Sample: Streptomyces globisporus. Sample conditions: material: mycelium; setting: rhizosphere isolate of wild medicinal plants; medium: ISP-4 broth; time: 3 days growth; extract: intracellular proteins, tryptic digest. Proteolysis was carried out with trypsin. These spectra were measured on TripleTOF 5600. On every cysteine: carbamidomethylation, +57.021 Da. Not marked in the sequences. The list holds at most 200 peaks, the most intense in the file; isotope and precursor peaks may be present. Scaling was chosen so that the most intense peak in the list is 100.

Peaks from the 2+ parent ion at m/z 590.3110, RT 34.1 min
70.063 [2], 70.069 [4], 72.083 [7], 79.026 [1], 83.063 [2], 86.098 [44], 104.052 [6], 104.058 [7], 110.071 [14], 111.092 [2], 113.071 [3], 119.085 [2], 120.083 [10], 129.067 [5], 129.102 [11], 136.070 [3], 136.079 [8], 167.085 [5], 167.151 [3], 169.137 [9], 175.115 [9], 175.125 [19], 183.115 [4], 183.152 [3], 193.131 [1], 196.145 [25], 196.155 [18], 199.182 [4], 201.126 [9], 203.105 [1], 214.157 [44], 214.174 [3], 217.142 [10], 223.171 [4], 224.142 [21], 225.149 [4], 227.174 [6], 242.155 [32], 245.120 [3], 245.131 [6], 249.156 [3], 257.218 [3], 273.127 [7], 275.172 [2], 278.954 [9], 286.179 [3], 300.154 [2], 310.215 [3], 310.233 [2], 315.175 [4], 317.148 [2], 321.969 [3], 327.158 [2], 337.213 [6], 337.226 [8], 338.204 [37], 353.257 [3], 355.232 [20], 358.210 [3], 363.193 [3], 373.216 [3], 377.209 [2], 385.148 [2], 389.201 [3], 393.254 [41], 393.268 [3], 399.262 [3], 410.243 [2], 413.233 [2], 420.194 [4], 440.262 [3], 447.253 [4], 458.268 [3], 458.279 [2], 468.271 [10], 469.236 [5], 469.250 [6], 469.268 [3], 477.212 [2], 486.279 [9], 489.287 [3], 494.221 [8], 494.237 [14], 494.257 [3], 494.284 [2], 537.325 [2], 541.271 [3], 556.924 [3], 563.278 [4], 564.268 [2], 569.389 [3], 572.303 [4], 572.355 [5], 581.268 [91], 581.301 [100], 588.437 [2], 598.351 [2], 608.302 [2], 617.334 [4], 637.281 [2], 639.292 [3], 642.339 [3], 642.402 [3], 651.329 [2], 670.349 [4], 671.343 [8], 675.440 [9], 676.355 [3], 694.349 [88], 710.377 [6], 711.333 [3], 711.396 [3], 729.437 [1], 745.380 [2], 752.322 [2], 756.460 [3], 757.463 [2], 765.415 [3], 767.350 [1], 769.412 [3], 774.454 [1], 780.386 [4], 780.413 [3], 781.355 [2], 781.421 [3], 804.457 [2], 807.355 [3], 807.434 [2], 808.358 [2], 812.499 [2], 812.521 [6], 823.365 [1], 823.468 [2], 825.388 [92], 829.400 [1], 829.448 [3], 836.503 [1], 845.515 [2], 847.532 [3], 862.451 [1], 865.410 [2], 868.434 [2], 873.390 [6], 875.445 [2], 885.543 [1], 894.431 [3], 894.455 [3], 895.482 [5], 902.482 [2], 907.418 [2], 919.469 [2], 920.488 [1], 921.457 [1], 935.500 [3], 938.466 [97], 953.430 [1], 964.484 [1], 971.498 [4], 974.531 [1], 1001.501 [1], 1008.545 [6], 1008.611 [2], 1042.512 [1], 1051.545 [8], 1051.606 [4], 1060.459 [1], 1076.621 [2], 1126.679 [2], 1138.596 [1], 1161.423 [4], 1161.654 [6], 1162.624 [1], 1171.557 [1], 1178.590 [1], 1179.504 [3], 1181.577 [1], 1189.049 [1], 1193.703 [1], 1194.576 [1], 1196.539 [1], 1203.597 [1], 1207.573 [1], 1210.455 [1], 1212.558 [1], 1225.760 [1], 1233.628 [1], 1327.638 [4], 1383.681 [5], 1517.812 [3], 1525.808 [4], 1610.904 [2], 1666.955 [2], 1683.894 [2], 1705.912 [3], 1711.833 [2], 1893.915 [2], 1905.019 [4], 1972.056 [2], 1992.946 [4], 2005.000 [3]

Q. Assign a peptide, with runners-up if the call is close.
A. QLLMISGFDR
ID confidence: secure, 99%

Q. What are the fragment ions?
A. {"175.115": "y1", "494.237": "y4", "581.268": "y5", "694.349": "y6", "825.388": "y7", "938.466": "y8", "1051.545": "y9", "355.232": "b3", "486.279": "b4", "420.194": "y3-NH3", "477.212": "y4-NH3", "921.457": "y8-NH3", "224.142": "b2-H2O", "337.226": "b3-H2O", "338.204": "b3-NH3", "468.271": "b4-H2O", "469.250": "b4-NH3", "214.157": "a2", "458.279": "a4", "581.301": "p-H2O^2", "227.174": "int LL", "245.131": "int LM", "86.098": "imm(L/I)", "104.052": "imm(M)", "120.083": "imm(F)"}

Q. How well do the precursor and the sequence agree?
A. m/z (calc) = 590.3132; error = -3.7 ppm.

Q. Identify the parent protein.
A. Aspartate--tRNA ligase (aspS, A0A927BKH5), residues 203 to 212.

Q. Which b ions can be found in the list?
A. b3 and b4.

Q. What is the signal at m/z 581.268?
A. Peak at m/z 581.268, assigned y5: the last 5 residues (SGFDR), charge 1+.